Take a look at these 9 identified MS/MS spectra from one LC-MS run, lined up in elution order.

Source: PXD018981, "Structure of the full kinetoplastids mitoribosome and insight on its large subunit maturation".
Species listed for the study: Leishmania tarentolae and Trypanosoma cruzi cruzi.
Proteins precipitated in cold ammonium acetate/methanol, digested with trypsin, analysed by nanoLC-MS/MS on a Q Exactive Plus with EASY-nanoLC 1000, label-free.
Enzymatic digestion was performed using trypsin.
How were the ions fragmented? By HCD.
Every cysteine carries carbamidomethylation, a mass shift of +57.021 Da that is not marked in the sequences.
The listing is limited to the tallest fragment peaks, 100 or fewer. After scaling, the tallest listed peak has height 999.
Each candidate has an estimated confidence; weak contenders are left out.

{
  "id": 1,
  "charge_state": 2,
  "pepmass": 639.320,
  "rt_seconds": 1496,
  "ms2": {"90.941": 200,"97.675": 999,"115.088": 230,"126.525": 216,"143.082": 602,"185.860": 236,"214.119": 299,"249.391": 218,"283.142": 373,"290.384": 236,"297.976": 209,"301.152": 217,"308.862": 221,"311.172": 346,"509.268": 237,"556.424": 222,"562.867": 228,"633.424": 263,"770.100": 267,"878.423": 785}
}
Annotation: 878.423 [y9]; 143.082 [b2 +AA]; 214.119 [b3 +A]; 301.152 [b4 +S]; 283.142 [b4-H2O]; 115.088 [a2]
Peptide: AAASVSASSQSPSK
Est. probability: 90%
Modifications: none
Backbone bonds with an ion: 4 of 13
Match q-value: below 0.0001
Order not fixed by the main ion series: S6-K14

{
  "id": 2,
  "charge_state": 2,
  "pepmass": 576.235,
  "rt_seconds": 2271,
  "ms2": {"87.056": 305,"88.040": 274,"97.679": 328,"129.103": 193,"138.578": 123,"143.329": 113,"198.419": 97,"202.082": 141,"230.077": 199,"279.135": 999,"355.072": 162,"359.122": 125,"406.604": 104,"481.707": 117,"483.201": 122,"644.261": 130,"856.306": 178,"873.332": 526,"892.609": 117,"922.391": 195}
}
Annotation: 279.135 [y2 +PY]; 922.391 [y7]; 230.077 [b2 +ND]; 359.122 [b3 +E]; 873.332 [b7]; 856.306 [b7-NH3]; 87.056 [a1]; 202.082 [a2]; 88.040 [D immonium]
Peptide: NDEDRENPY
Est. probability: 90%
Modifications: none
Backbone bonds with an ion: 3 of 8
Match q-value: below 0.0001
Order not fixed by the main ion series: N1-D2, D4-N7, P8-Y9

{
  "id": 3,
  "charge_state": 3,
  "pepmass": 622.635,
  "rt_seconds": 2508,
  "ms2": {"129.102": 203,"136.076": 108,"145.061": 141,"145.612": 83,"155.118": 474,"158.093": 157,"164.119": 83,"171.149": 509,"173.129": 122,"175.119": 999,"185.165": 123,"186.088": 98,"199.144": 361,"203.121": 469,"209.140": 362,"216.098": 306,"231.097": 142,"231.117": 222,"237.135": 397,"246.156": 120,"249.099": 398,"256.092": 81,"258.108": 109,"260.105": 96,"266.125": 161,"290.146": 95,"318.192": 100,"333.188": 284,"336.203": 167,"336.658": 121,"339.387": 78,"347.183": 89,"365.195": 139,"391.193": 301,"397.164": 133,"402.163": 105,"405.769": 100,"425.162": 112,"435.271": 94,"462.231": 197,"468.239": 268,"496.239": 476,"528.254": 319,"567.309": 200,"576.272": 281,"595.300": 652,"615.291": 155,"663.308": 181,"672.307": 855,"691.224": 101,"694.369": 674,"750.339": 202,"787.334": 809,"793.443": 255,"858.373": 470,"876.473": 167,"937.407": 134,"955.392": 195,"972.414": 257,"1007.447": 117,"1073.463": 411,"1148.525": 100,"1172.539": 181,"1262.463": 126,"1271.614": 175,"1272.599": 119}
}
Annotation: 175.119 [y1 +R]; 290.146 [y2 +D]; 391.193 [y3 +T]; 528.254 [y4 +H]; 615.291 [y5 +S]; 672.307 [y6 +G]; 336.658 [y6²⁺]; 787.334 [y7 +D]; 858.373 [y8 +A]; 972.414 [y9 +N]; 1073.463 [y10 +T]; 1172.539 [y11 +V]; 1271.614 [y12 +V]; 231.117 [b2 +VM]; 496.239 [b4 +QH]; 595.300 [b5 +V]; 694.369 [b6 +V]; 793.443 [b7 +V]; 158.093 [y1-NH3]; 955.392 [y9-NH3]; 876.473 [b8-H2O]; 203.121 [a2]; 468.239 [a4]; 567.309 [a5]; 145.061 [int(GS)]; 171.149 [int(VV-CO)]; 186.088 [int(NA)]; 199.144 [int(VV)]; 209.140 [int(HV-CO)]; 216.098 [int(TN)]; 237.135 [int(HV)]; 260.105 [int(MQ)]; 266.125 [int(QH)]; 336.203 [int(HVV)]; 365.195 [int(QHV)]; 397.164 [int(MQH)]; 402.163 [int(TNAD)]; 435.271 [int(HVVV)]
Peptide: VMQHVVVTNADGSHTDR
Est. probability: 99%
Modifications: none
Backbone bonds with an ion: 14 of 16
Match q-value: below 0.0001
Order not fixed by the main ion series: V1-M2, Q3-H4

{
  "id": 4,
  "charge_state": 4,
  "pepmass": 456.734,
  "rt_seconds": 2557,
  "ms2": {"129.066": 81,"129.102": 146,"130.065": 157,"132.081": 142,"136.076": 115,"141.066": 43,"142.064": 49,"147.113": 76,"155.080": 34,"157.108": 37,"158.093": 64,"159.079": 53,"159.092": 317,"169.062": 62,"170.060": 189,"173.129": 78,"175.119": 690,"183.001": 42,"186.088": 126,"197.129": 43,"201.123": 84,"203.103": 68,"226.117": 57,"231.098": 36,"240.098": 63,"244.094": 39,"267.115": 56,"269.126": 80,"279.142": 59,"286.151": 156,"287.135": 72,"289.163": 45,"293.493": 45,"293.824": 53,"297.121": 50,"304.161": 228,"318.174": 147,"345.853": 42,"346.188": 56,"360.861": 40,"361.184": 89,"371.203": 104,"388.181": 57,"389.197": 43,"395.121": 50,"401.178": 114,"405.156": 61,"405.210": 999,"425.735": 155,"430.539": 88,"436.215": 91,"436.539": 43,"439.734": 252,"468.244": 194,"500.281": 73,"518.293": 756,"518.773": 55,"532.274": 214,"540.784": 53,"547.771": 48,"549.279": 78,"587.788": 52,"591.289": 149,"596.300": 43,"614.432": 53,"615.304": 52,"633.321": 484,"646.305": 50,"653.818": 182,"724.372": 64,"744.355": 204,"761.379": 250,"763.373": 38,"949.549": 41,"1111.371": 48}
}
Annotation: 175.119 [y1 +R]; 304.161 [y2 +E]; 405.210 [y3 +T]; 518.293 [y4 +L]; 633.321 [y5 +D]; 761.379 [y6 +Q]; 286.151 [b2 +RE]; 401.178 [b3 +D]; 279.142 [b4²⁺ +R]; 371.203 [b6²⁺ +IA]; 439.734 [b7²⁺ +H]; 293.493 [b7³⁺]; 468.244 [b8²⁺ +G]; 532.274 [b9²⁺ +Q]; 596.300 [b10²⁺ +Q]; 653.818 [b11²⁺ +D]; 436.215 [b11³⁺]; 157.108 [y1-H2O]; 158.093 [y1-NH3]; 287.135 [y2-NH3]; 388.181 [y3-NH3]; 500.281 [y4-H2O]; 615.304 [y5-H2O]; 744.355 [y6-NH3]; 269.126 [b2-NH3]; 724.372 [b6-NH3]; 587.788 [b10-NH3²⁺]; 186.088 [int(GQ)]; 203.103 [int(TE-CO)]; 231.098 [int(TE)]; 244.094 [int(QD)]
Peptide: REDRIAHGQQDLTER
Est. probability: 99%
Modifications: none
Backbone bonds with an ion: 12 of 14
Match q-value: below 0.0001
Order not fixed by the main ion series: R1-E2, I5-A6

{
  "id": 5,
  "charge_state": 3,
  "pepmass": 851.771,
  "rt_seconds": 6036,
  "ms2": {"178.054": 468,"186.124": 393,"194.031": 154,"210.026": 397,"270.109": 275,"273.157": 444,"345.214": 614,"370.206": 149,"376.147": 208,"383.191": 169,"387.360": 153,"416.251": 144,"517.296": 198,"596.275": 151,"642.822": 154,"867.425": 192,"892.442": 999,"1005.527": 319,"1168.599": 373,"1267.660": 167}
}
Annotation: 345.214 [y3 +PTK]; 416.251 [y4 +A]; 517.296 [y5 +T]; 892.442 [y8 +PYD]; 1005.527 [y9 +L]; 1168.599 [y10 +Y]; 1267.660 [y11 +V]; 273.157 [b3 +SGK]; 370.206 [b4 +P]; 867.425 [b9]; 186.124 [int(GK)]; 270.109 [int(PGD)]; 383.191 [int(PGDL)]
Peptide: SGKPGDLPDYKQVYLPYDTAPTK
Est. probability: 90%
Modifications: none
Backbone bonds with an ion: 10 of 22
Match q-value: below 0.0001
Order not fixed by the main ion series: S1-K3, G5-D9, Y10-Q12, P16-D18, P21-K23

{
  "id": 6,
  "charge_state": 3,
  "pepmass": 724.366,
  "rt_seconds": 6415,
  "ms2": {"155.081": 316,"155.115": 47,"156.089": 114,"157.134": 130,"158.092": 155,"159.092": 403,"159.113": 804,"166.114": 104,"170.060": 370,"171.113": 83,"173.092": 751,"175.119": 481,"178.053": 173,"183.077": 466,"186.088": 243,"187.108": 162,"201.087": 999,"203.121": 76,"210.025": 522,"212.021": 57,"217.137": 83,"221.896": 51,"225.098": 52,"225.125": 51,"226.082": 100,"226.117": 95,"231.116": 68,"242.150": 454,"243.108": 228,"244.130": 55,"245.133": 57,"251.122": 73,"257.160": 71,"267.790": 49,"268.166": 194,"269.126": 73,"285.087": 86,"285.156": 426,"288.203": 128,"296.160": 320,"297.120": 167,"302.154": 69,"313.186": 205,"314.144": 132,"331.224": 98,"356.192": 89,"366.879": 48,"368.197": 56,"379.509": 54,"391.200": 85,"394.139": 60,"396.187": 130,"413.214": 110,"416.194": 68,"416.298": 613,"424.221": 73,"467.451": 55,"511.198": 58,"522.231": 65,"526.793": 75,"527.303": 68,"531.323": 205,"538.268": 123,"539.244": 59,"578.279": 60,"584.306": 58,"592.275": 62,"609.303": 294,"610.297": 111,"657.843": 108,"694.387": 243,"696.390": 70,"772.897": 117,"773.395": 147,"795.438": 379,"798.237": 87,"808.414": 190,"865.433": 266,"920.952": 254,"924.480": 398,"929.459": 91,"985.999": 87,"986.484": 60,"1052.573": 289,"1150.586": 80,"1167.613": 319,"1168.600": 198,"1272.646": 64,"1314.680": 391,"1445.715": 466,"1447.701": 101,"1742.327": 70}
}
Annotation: 175.119 [y1 +R]; 288.203 [y2 +L]; 416.298 [y3 +K]; 531.323 [y4 +D]; 694.387 [y5 +Y]; 795.438 [y6 +T]; 924.480 [y7 +E]; 1052.573 [y8 +K]; 526.793 [y8²⁺]; 1167.613 [y9 +D]; 584.306 [y9²⁺]; 1314.680 [y10 +F]; 657.843 [y10²⁺]; 1445.715 [y11 +M]; 772.897 [y12²⁺ +V]; 808.414 [y13²⁺ +A]; 865.433 [y14²⁺ +N]; 929.459 [y15²⁺ +Q]; 985.999 [y16²⁺ +L]; 201.087 [b2 +EA]; 158.092 [y1-NH3]; 257.160 [y4-H2O²⁺]; 1150.586 [y9-NH3]; 920.952 [y15-NH3²⁺]; 183.077 [b2-H2O]; 296.160 [b3-H2O]; 424.221 [b4-H2O]; 538.268 [b5-H2O]; 539.244 [b5-NH3]; 609.303 [b6-H2O]; 986.484 [b9-H2O]; 173.092 [a2]; 171.113 [int(AV)]; 186.088 [int(NA)]; 203.121 [int(VM-CO)]; 231.116 [int(VM)]; 242.150 [int(LQ)]; 243.108 [int(QN)]; 244.130 [int(DK)]; 285.156 [int(NAV)]; 302.154 [int(AVM)]; 313.186 [int(ALQ)]; 314.144 [int(QNA)]; 356.192 [int(LQN)]; 391.200 [int(FDK)]; 413.214 [int(QNAV)]; 416.194 [int(NAVM)]; 773.395 [y12²⁺ 13C]
Peptide: EALQNAVMFDKETYDKLR
Est. probability: 99%
Modifications: none
Backbone bonds with an ion: 16 of 17
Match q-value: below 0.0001
Order not fixed by the main ion series: E1-A2

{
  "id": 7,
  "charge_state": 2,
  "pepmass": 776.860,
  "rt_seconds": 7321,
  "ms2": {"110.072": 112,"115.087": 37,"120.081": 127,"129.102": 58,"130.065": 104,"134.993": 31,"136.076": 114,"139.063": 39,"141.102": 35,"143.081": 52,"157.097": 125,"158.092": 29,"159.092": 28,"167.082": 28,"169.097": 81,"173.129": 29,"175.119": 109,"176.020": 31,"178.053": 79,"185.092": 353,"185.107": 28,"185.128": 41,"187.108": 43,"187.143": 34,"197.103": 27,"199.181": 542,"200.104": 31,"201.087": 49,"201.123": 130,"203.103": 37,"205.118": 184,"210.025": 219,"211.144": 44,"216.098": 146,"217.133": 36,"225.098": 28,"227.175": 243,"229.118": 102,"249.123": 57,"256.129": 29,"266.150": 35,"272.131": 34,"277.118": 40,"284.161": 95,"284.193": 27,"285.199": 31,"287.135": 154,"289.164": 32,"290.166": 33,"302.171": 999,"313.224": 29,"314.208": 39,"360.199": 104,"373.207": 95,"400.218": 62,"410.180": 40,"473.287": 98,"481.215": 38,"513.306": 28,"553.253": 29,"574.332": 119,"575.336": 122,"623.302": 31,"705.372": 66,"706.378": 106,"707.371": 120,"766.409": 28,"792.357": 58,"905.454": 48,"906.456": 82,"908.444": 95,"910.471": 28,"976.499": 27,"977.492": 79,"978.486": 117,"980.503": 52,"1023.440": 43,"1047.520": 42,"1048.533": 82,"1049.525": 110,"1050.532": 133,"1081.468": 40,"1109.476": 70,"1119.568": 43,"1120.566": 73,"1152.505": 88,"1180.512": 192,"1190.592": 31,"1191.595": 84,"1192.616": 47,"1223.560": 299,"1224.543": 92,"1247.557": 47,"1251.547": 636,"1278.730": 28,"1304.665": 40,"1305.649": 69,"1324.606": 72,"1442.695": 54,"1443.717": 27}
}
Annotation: 205.118 [y2 +SV]; 302.171 [y3 +P]; 373.207 [y4 +A]; 1324.606 [y11]; 229.118 [b2 +VE]; 792.357 [b6]; 1109.476 [b8 +WM]; 1180.512 [b9 +A]; 1251.547 [b10 +A]; 187.108 [y2-H2O]; 284.161 [y3-H2O]; 201.123 [a2]; 1223.560 [a10]; 256.129 [int(APS)]; 136.076 [Y immonium]; 159.092 [W immonium]
Peptide: VEDYERWMAAPSV
Est. probability: 99%
Modifications: none
Backbone bonds with an ion: 6 of 12
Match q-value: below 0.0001
Order not fixed by the main ion series: V1-E2, D3-R6, W7-M8, S12-V13

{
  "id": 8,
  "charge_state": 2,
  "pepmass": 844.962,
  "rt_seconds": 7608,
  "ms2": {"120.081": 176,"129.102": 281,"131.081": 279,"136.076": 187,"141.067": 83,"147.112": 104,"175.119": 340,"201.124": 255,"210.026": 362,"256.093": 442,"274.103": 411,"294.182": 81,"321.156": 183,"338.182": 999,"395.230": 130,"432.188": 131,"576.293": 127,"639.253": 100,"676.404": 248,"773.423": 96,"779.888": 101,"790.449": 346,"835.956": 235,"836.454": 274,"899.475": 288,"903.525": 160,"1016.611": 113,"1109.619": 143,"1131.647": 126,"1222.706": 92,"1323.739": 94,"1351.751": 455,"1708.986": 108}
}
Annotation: 175.119 [y1 +R]; 338.182 [y2 +Y]; 790.449 [y6]; 903.525 [y7 +I]; 1016.611 [y8 +I]; 1131.647 [y9 +D]; 899.475 [b7]; 1109.619 [b9 +PI]; 1222.706 [b10 +I]; 1351.751 [b11 +E]; 321.156 [y2-NH3]; 773.423 [y6-NH3]; 835.956 [p-H2O²⁺]; 836.454 [p-NH3²⁺]; 136.076 [Y immonium]
Peptide: QCLRDIIPIIEYR
Est. probability: 99%
Modifications: only the fixed ones
Backbone bonds with an ion: 8 of 12
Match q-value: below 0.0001
Order not fixed by the main ion series: Q1-R4, P8-I9

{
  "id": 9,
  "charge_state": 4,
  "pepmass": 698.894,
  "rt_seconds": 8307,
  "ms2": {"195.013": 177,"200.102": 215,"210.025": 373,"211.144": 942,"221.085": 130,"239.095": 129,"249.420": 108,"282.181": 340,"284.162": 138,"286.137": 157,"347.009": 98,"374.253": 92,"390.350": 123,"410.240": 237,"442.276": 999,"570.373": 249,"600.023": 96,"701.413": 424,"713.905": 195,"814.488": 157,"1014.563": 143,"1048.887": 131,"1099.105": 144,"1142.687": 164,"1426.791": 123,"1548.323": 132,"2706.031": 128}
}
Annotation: 442.276 [y4]; 570.373 [y5 +K]; 701.413 [y6 +M]; 814.488 [y7 +L]; 1142.687 [y10 +TNL]; 1426.791 [y12 +HF]; 713.905 [y12²⁺]; 1099.105 [y20²⁺]; 284.162 [b3 +SVP]; 200.102 [int(AQ)]; 211.144 [int(PL)]; 282.181 [int(PLA)]; 286.137 [int(GLD)]; 410.240 [int(PLAQ)]
Peptide: SVPLAQGLDASTLIHFTNLLMKPGLR
Est. probability: 90%
Modifications: none
Backbone bonds with an ion: 8 of 25
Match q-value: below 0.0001
Order not fixed by the main ion series: S1-P3, L4-Q6, G7-I14, H15-F16, T17-L19, P23-R26